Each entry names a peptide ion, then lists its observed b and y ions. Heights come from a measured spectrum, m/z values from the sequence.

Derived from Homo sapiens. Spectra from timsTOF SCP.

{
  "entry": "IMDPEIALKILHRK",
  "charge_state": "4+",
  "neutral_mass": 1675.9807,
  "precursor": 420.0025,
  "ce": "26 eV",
  "ms2": [[360.159, 55, "b3"], [397.772, 95, "y6^2"], [440.273, 48, "y3"], [454.314, 100, "y7^2"], [489.832, 67, "y8^2"], [553.357, 61, "y4"], [586.254, 65, "b5"], [659.422, 22, "y11^2"], [666.441, 48, "y5"], [794.536, 30, "y6"], [907.620, 39, "y7"]]
}

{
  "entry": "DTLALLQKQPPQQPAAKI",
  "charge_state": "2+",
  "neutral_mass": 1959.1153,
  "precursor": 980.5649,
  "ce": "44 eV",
  "ms2": [[330.166, 100, "b3"], [331.234, 63, "y3"], [401.203, 58, "b4"], [499.324, 61, "y5"], [627.371, 81, "b6"], [627.382, 56, "y6"], [949.547, 71, "y9"]]
}

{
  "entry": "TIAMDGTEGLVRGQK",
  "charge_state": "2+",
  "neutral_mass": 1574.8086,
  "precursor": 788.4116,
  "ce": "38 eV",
  "ms2": [[215.139, 68, "b2"], [286.176, 80, "b3"], [332.193, 72, "y3"], [488.294, 100, "y4"], [532.244, 68, "b5"], [587.362, 51, "y5"], [690.313, 58, "b7"], [700.446, 72, "y6"], [757.468, 59, "y7"], [886.510, 62, "y8"], [989.461, 45, "b10"], [1044.580, 62, "y10"], [1159.607, 29, "y11"]]
}

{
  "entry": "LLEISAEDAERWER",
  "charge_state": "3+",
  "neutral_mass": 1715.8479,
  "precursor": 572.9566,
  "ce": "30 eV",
  "ms2": [[227.175, 30, "b2"], [304.162, 23, "y2"], [356.218, 39, "b3"], [388.196, 27, "y5^2"], [423.714, 37, "y6^2"], [481.228, 22, "y7^2"], [490.241, 30, "y3"], [545.749, 33, "y8^2"], [581.268, 63, "y9^2"], [624.784, 89, "y10^2"], [627.371, 10, "b6"], [646.342, 27, "y4"], [681.326, 72, "y11^2"], [745.847, 100, "y12^2"], [775.385, 22, "y5"], [802.389, 59, "y13^2"], [846.422, 15, "y6"], [961.449, 30, "y7"], [1090.491, 8, "y8"], [1161.528, 22, "y9"]]
}

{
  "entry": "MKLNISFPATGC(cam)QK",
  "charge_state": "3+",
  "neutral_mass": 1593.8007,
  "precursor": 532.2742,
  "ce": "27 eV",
  "ms2": [[260.143, 22, "b2"], [275.171, 20, "y2"], [297.139, 30, "y5^2"], [344.197, 28, "b6^2"], [373.227, 28, "b3"], [381.184, 99, "y7^2"], [417.731, 43, "b7^2"], [435.202, 23, "y3"], [454.718, 34, "y8^2"], [466.257, 23, "b8^2"], [487.270, 19, "b4"], [492.223, 54, "y4"], [501.776, 33, "b9^2"], [593.271, 100, "y5"], [600.354, 55, "b5"], [664.308, 76, "y6"], [668.340, 13, "y12^2"], [687.386, 38, "b6"], [761.361, 73, "y7"], [834.454, 32, "b7"], [908.429, 20, "y8"]]
}